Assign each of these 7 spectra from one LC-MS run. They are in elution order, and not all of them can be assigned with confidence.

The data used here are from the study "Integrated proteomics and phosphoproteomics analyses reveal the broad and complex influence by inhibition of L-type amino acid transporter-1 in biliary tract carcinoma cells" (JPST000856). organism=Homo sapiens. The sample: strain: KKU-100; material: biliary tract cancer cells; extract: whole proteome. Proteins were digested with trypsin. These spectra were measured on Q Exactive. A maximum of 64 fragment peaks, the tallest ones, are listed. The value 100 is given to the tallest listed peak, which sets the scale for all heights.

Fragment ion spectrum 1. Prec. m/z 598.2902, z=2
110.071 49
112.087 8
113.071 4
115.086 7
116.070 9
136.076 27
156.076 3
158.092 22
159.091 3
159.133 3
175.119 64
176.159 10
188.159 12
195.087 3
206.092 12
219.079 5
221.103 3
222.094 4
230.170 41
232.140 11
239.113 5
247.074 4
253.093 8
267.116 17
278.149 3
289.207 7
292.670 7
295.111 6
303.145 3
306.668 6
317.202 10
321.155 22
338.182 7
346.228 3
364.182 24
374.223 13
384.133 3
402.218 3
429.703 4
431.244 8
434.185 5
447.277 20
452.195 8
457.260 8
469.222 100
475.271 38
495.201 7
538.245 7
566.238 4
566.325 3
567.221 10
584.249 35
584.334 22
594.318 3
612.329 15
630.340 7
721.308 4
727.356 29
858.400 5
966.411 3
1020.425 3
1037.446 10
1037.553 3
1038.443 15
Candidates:
#1 (tmt)-SGTHN(deam)MYR 0.99
Modifications: a TMT 6/10/11-plex tag on the N-terminus and deamidation on N5
Theoretical neutral mass: 1194.5654 Da
Backbone bonds with an ion: 7 of 7
Precursor neutral mass: 1194.566 Da
Stretches of unproven order: none
Peaks accounted for:
110.071 49 Imm-H
112.087 8 Imm-R-NH3
113.071 4 none
115.086 7 none
116.070 9 none
136.076 27 Imm-Y
156.076 3 none
158.092 22 y1-NH3
159.091 3 none
159.133 3 none
175.119 64 y1
176.159 10 none
188.159 12 none
195.087 3 none
206.092 12 none
219.079 5 N(deam)M-CO internal
221.103 3 TH-H2O internal
222.094 4 none
230.170 41 tag ion
232.140 11 none
239.113 5 TH internal
247.074 4 N(deam)M internal
253.093 8 HN(deam) internal
267.116 17 MY-CO internal
278.149 3 none
289.207 7 a1
292.670 7 none
295.111 6 MY internal
303.145 3 none
306.668 6 b4++
317.202 10 b1
321.155 22 y2-NH3
338.182 7 y2
346.228 3 a2
364.182 24 b5++
374.223 13 b2
384.133 3 HN(deam)M internal
402.218 3 none
429.703 4 b6++
431.244 8 none
434.185 5 none
447.277 20 a3
452.195 8 y3-NH3
457.260 8 b3-H2O
469.222 100 y3
475.271 38 b3
495.201 7 none
538.245 7 none
566.238 4 y4-H2O
566.325 3 none
567.221 10 y4-NH3
584.249 35 y4
584.334 22 a4
594.318 3 b4-H2O
612.329 15 b4
630.340 7 none
721.308 4 y5
727.356 29 b5
858.400 5 b6
966.411 3 none
1020.425 3 none
1037.446 10 none
1037.553 3 none
1038.443 15 none

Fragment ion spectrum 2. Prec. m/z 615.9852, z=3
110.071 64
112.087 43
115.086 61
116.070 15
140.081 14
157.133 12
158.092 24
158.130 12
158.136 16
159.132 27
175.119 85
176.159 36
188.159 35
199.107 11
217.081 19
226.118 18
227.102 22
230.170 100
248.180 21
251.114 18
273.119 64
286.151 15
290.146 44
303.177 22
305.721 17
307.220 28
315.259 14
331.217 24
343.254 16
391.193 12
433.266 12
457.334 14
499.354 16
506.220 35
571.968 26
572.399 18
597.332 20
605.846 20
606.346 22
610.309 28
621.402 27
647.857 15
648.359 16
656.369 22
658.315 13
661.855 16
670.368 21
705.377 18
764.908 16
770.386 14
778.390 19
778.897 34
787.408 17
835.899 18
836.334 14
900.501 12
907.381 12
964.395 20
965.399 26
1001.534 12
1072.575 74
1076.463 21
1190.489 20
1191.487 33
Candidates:
#1 (tmt)-LRRPEGASNESERD picked at isotope +1 0.99
Modifications: a TMT 6/10/11-plex tag on the N-terminus
Theoretical neutral mass: 1843.9339 Da
Backbone bonds with an ion: 9 of 13
Precursor neutral mass: 1844.934 Da (M+1 peak)
Stretches of unproven order: P4-E5, S8-N9, S11-E12, R13-D14
Peaks accounted for:
110.071 64 none
112.087 43 Imm-R-NH3
115.086 61 none
116.070 15 none
140.081 14 none
157.133 12 none
158.092 24 none
158.130 12 none
158.136 16 none
159.132 27 none
175.119 85 none
176.159 36 none
188.159 35 none
199.107 11 none
217.081 19 none
226.118 18 none
227.102 22 none
230.170 100 tag ion
248.180 21 none
251.114 18 none
273.119 64 y2-NH3
286.151 15 none
290.146 44 y2
303.177 22 none
305.721 17 none
307.220 28 none
315.259 14 a1
331.217 24 none
343.254 16 b1
391.193 12 none
433.266 12 none
457.334 14 none
499.354 16 b2
506.220 35 y4
571.968 26 none
572.399 18 none
597.332 20 b9-NH3++
605.846 20 b9++
606.346 22 b9++ 13C
610.309 28 none
621.402 27 none
647.857 15 none
648.359 16 none
656.369 22 none
658.315 13 none
661.855 16 b10-NH3++
670.368 21 b10++
705.377 18 none
764.908 16 none
770.386 14 none
778.390 19 none
778.897 34 none
787.408 17 none
835.899 18 none
836.334 14 y7
900.501 12 none
907.381 12 y8
964.395 20 y9
965.399 26 y9 13C
1001.534 12 none
1072.575 74 none
1076.463 21 none
1190.489 20 y11
1191.487 33 y11 13C

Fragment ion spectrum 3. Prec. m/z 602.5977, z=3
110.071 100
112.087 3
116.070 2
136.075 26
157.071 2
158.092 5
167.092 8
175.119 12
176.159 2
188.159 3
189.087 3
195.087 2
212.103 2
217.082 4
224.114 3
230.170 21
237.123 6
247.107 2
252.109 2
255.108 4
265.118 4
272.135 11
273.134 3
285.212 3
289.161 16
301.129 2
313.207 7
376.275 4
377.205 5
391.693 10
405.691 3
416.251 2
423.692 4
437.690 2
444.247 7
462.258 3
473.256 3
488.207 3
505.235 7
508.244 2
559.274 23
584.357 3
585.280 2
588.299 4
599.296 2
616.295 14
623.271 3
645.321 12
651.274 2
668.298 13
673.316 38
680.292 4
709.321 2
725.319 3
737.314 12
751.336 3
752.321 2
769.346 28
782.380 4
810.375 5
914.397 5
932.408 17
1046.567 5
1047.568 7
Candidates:
#1 (tmt)-M(ox)MN(deam)GGHYTYSENR 0.90
#2 (tmt)-MM(ox)N(deam)GGHYTYSENR 0.05
The fragments leave the site open.
Modifications: a TMT 6/10/11-plex tag on the N-terminus, oxidation on M1 and deamidation on N3
Theoretical neutral mass: 1804.7712 Da
Backbone bonds with an ion: 11 of 12
Precursor neutral mass: 1804.771 Da
Stretches of unproven order: S10-E11
Peaks accounted for (best match):
110.071 100 Imm-H
112.087 3 Imm-R-NH3
116.070 2 none
136.075 26 Imm-Y
157.071 2 none
158.092 5 y1-NH3
167.092 8 GH-CO internal
175.119 12 y1
176.159 2 none
188.159 3 none
189.087 3 SE-CO internal
195.087 2 GH internal
212.103 2 none
217.082 4 SE internal
224.114 3 none
230.170 21 tag ion
237.123 6 YT-CO internal
247.107 2 YT-H2O internal
252.109 2 GGH internal
255.108 4 none
265.118 4 YT internal
272.135 11 y2-NH3
273.134 3 HY-CO internal
285.212 3 none
289.161 16 y2
301.129 2 HY internal
313.207 7 none
376.275 4 none
377.205 5 b1
391.693 10 none
405.691 3 none
416.251 2 none
423.692 4 none
437.690 2 b6++
444.247 7 b2-CH4SO
462.258 3 none
473.256 3 none
488.207 3 y4-NH3
505.235 7 y4
508.244 2 b2
559.274 23 b3-CH4SO
584.357 3 none
585.280 2 none
588.299 4 none
599.296 2 none
616.295 14 b4-CH4SO
623.271 3 b3
645.321 12 none
651.274 2 b9++
668.298 13 y5
673.316 38 b5-CH4SO
680.292 4 b4
709.321 2 a5
725.319 3 none
737.314 12 b5
751.336 3 y6-H2O
752.321 2 y6-NH3
769.346 28 y6
782.380 4 none
810.375 5 b6-CH4SO
914.397 5 y7-H2O
932.408 17 y7
1046.567 5 none
1047.568 7 none

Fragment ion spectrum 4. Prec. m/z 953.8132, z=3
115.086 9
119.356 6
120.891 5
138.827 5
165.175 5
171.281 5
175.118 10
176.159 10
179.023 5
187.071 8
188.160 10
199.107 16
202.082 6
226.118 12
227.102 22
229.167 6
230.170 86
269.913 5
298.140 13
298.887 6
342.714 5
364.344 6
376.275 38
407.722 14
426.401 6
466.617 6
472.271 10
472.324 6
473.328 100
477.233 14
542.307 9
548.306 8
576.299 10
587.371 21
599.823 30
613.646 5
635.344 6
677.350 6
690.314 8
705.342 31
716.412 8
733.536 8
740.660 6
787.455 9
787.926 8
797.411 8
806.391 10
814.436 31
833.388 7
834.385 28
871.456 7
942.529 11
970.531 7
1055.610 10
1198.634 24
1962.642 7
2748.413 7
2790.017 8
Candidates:
#1 (tmt)-RAQGGDGVLDATGEEANSNAENPK(tmt) picked at isotope +1 0.80
#2 (tmt)-RAQGGDGVLDATGEEANSN(deam)AENPK(tmt) 0.05
Either deamidation, or the instrument picked a heavier isotope.
Precursor neutral mass: 2858.418 Da (M+1 peak)
Peaks accounted for (best match):
115.086 9 none
119.356 6 none
120.891 5 none
138.827 5 none
165.175 5 none
171.281 5 none
175.118 10 none
176.159 10 none
179.023 5 none
187.071 8 DA internal
188.160 10 none
199.107 16 none
202.082 6 NS internal
226.118 12 none
227.102 22 none
229.167 6 none
230.170 86 tag ion
269.913 5 none
298.140 13 none
298.887 6 none
342.714 5 none
364.344 6 none
376.275 38 y1
407.722 14 b6++
426.401 6 none
466.617 6 none
472.271 10 none
472.324 6 none
473.328 100 y2
477.233 14 none
542.307 9 b9++
548.306 8 none
576.299 10 none
587.371 21 y3
599.823 30 b10++
613.646 5 none
635.344 6 b11++
677.350 6 b12-NH3++
690.314 8 none
705.342 31 none
716.412 8 y4
733.536 8 none
740.660 6 none
787.455 9 y5
787.926 8 none
797.411 8 b6-NH3
806.391 10 none
814.436 31 b6
833.388 7 none
834.385 28 none
871.456 7 b7
942.529 11 a8
970.531 7 b8
1055.610 10 none
1198.634 24 b10
1962.642 7 none
2748.413 7 none
2790.017 8 none

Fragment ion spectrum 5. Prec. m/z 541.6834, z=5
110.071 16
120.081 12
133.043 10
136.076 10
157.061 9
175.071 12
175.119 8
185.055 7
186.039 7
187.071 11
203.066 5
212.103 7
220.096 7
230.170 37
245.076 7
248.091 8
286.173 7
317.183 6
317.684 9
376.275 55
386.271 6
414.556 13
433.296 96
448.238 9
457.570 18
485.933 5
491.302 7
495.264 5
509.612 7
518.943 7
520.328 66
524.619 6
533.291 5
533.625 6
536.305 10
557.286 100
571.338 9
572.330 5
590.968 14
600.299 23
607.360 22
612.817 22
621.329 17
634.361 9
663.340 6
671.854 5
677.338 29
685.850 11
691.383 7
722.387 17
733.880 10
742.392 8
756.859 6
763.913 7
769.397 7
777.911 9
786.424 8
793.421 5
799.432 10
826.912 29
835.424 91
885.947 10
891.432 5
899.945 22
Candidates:
#1 (tmt)-RQAQQERDELADEIAN(deam)SSGK(tmt) 0.90
Modifications: a TMT 6/10/11-plex tag on the N-terminus, deamidation on N16 and a TMT 6/10/11-plex tag on K20
Theoretical neutral mass: 2703.3829 Da
Backbone bonds with an ion: 13 of 19
Precursor neutral mass: 2703.381 Da
Stretches of unproven order: Q2-D8
Peaks accounted for:
110.071 16 none
120.081 12 none
133.043 10 none
136.076 10 none
157.061 9 SS-H2O internal
175.071 12 SS internal
175.119 8 none
185.055 7 N(deam)S-H2O internal
186.039 7 none
187.071 11 AD internal
203.066 5 N(deam)S internal
212.103 7 none
220.096 7 none
230.170 37 tag ion
245.076 7 DE internal
248.091 8 none
286.173 7 none
317.183 6 none
317.684 9 none
376.275 55 y1
386.271 6 b1
414.556 13 b8+++
433.296 96 y2
448.238 9 none
457.570 18 b9+++
485.933 5 none
491.302 7 none
495.264 5 b10+++
509.612 7 none
518.943 7 b11+++
520.328 66 y3
524.619 6 none
533.291 5 none
533.625 6 none
536.305 10 none
557.286 100 b12+++
571.338 9 none
572.330 5 none
590.968 14 none
600.299 23 b13+++
607.360 22 y4
612.817 22 b8-NH3++
621.329 17 b8++
634.361 9 none
663.340 6 none
671.854 5 none
677.338 29 b9-NH3++
685.850 11 b9++
691.383 7 none
722.387 17 y5
733.880 10 b10-NH3++
742.392 8 b10++
756.859 6 none
763.913 7 none
769.397 7 b11-NH3++
777.911 9 b11++
786.424 8 none
793.421 5 y6
799.432 10 none
826.912 29 b12-NH3++
835.424 91 b12++
885.947 10 none
891.432 5 b13-NH3++
899.945 22 b13++

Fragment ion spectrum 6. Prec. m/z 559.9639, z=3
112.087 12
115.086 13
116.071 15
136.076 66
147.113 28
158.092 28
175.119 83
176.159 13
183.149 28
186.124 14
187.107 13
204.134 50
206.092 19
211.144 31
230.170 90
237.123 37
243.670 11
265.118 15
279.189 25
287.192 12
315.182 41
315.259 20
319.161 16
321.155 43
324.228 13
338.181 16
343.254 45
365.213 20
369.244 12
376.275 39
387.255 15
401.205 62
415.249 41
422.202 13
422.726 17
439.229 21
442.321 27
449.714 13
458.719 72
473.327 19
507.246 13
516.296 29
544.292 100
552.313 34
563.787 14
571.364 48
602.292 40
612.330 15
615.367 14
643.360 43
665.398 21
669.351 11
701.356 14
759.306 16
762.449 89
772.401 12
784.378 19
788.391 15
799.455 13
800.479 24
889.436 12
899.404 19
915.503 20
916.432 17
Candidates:
#1 (tmt)-RQN(deam)GDDPLLTYR 0.85
#2 (tmt)-RQ(deam)NGDDPLLTYR 0.15
The fragments leave the site open.
Modifications: a TMT 6/10/11-plex tag on the N-terminus and deamidation on N3
Theoretical neutral mass: 1676.8685 Da
Backbone bonds with an ion: 8 of 11
Precursor neutral mass: 1676.870 Da
Stretches of unproven order: R1-N3, G4-D5
Peaks accounted for (best match):
112.087 12 Imm-R-NH3
115.086 13 none
116.071 15 none
136.076 66 Imm-Y
147.113 28 none
158.092 28 y1-NH3
175.119 83 y1
176.159 13 none
183.149 28 none
186.124 14 none
187.107 13 none
204.134 50 none
206.092 19 none
211.144 31 none
230.170 90 tag ion
237.123 37 none
243.670 11 none
265.118 15 none
279.189 25 none
287.192 12 none
315.182 41 b3++
315.259 20 none
319.161 16 none
321.155 43 y2-NH3
324.228 13 PLL internal
338.181 16 y2
343.254 45 none
365.213 20 none
369.244 12 none
376.275 39 none
387.255 15 none
401.205 62 b5++
415.249 41 none
422.202 13 y3-NH3
422.726 17 none
439.229 21 y3
442.321 27 none
449.714 13 b6-H2O++
458.719 72 b6++
473.327 19 none
507.246 13 b7++
516.296 29 none
544.292 100 none
552.313 34 y4
563.787 14 b8++
571.364 48 none
602.292 40 none
612.330 15 b3-NH3
615.367 14 none
643.360 43 none
665.398 21 y5
669.351 11 b4-NH3
701.356 14 none
759.306 16 none
762.449 89 y6
772.401 12 none
784.378 19 b5-NH3
788.391 15 none
799.455 13 none
800.479 24 none
889.436 12 none
899.404 19 b6-NH3
915.503 20 none
916.432 17 b6

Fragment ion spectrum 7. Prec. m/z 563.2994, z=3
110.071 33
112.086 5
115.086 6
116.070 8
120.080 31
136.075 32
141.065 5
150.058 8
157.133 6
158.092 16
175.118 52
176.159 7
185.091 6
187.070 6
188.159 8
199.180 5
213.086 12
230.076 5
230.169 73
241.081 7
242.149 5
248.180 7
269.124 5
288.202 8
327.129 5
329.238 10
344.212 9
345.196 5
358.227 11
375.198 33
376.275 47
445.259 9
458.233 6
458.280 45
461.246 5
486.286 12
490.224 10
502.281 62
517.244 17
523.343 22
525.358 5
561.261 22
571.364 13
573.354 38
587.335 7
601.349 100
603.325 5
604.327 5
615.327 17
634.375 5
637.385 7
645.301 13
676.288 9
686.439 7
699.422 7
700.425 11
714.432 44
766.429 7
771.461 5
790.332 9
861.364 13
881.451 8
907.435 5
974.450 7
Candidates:
#1 (tmt)-NTGVILANDAN(deam)AER 0.99
Modifications: a TMT 6/10/11-plex tag on the N-terminus and deamidation on N11
Theoretical neutral mass: 1686.8740 Da
Backbone bonds with an ion: 12 of 13
Precursor neutral mass: 1686.876 Da
Stretches of unproven order: A12-E13
Peaks accounted for:
110.071 33 none
112.086 5 Imm-R-NH3
115.086 6 none
116.070 8 none
120.080 31 none
136.075 32 none
141.065 5 none
150.058 8 none
157.133 6 none
158.092 16 y1-NH3
175.118 52 y1
176.159 7 none
185.091 6 none
187.070 6 none
188.159 8 none
199.180 5 none
213.086 12 none
230.076 5 none
230.169 73 tag ion
241.081 7 none
242.149 5 none
248.180 7 none
269.124 5 none
288.202 8 none
327.129 5 none
329.238 10 none
344.212 9 b1
345.196 5 none
358.227 11 none
375.198 33 y3
376.275 47 none
445.259 9 b2
458.233 6 none
458.280 45 none
461.246 5 none
486.286 12 none
490.224 10 y4
502.281 62 b3
517.244 17 none
523.343 22 none
525.358 5 none
561.261 22 y5
571.364 13 none
573.354 38 a4
587.335 7 none
601.349 100 b4
603.325 5 none
604.327 5 none
615.327 17 none
634.375 5 none
637.385 7 none
645.301 13 none
676.288 9 y6
686.439 7 a5
699.422 7 none
700.425 11 none
714.432 44 b5
766.429 7 none
771.461 5 none
790.332 9 y7
861.364 13 y8
881.451 8 none
907.435 5 none
974.450 7 y9